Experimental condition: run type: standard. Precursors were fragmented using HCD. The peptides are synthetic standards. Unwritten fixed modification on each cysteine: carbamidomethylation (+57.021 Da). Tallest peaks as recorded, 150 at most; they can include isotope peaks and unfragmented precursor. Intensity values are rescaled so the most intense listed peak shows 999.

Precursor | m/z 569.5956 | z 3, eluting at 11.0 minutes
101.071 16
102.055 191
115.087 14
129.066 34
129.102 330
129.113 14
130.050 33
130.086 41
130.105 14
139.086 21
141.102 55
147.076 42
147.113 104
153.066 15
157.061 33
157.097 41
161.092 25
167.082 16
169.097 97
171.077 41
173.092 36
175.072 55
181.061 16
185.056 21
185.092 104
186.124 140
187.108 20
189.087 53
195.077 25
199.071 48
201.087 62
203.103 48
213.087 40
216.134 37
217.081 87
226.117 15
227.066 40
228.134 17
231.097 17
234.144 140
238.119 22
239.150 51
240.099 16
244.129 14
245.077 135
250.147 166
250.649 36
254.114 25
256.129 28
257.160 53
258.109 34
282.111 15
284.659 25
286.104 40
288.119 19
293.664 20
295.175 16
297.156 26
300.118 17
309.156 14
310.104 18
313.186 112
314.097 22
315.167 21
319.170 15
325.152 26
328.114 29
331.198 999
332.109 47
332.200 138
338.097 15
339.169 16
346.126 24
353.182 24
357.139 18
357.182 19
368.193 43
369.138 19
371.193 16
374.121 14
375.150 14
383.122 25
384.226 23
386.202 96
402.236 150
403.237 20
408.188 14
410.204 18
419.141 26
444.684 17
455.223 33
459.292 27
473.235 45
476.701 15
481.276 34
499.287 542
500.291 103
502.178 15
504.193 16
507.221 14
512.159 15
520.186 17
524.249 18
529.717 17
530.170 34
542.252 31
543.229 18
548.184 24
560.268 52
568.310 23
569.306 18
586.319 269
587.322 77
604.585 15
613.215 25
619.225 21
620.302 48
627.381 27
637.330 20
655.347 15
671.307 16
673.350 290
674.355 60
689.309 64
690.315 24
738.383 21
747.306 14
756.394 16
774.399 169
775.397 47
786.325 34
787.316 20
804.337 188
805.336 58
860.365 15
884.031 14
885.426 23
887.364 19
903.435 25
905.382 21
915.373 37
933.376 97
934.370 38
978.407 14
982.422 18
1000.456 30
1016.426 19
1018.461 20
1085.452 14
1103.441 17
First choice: GKAESSEDETSSPAPSK (99%)
Modified residues: none
Matched intensity: 82%
Backbone bonds with an ion: 15 of 16
Precursor neutral mass: 1705.765 Da
Order taken from the database: G1-K2
Marked peaks:
m/z 102.055: immonium E
m/z 129.102: y1-H2O
m/z 130.086: y1-NH3
m/z 147.076: internal SS-CO
m/z 147.113: y1
m/z 157.061: internal SS-H2O
m/z 157.097: y3-H2O^2+
m/z 161.092: internal TS-CO
m/z 169.097: b2-NH3
m/z 171.077: internal TS-H2O
m/z 173.092: internal AE-CO
m/z 175.072: internal SS
m/z 185.092: b4-NH3^2+
m/z 186.124: b2
m/z 189.087: internal TS
m/z 199.071: internal ES-H2O
m/z 201.087: internal AE
m/z 203.103: internal ET-CO
m/z 213.087: internal ET-H2O
m/z 216.134: y2-H2O
m/z 217.081: internal ES
m/z 227.066: internal ED-H2O
m/z 231.097: internal ET
m/z 234.144: y2
m/z 238.119: internal SPA-H2O
m/z 239.150: b3-H2O
m/z 245.077: internal ED
m/z 250.147: y5^2+
m/z 250.649: y5^2+ 13C
m/z 256.129: internal SPA
m/z 257.160: b3
m/z 284.659: y6-H2O^2+
m/z 288.119: internal AES
m/z 293.664: y6^2+
m/z 313.186: y3-H2O
m/z 314.097: internal SED-H2O
m/z 328.114: internal DET-H2O
m/z 331.198: y3
m/z 332.109: internal SED
m/z 332.200: y3 13C
m/z 346.126: internal DET
m/z 353.182: internal SPAP
m/z 368.193: b4-H2O
m/z 374.121: internal EDE
m/z 375.150: internal AESS
m/z 384.226: y4-H2O
m/z 386.202: b4
m/z 402.236: y4
m/z 403.237: y4 13C
m/z 419.141: internal SSED
m/z 455.223: b5-H2O
m/z 473.235: b5
m/z 481.276: y5-H2O
m/z 499.287: y5
m/z 500.291: y5 13C
m/z 542.252: b6-H2O
m/z 560.268: b6
m/z 586.319: y6
m/z 587.322: y6 13C
m/z 655.347: y7-H2O
m/z 673.350: y7
m/z 674.355: y7 13C
m/z 689.309: b7
m/z 690.315: b7 13C
m/z 756.394: y8-H2O
m/z 774.399: y8
m/z 775.397: y8 13C
m/z 786.325: b8-H2O
m/z 787.316: b8-NH3
m/z 804.337: b8
m/z 805.336: b8 13C
m/z 885.426: y9-H2O
m/z 903.435: y9
m/z 905.382: a9
m/z 915.373: b9-H2O
m/z 933.376: b9
m/z 1000.456: y10-H2O
m/z 1018.461: y10
m/z 1103.441: b11-H2O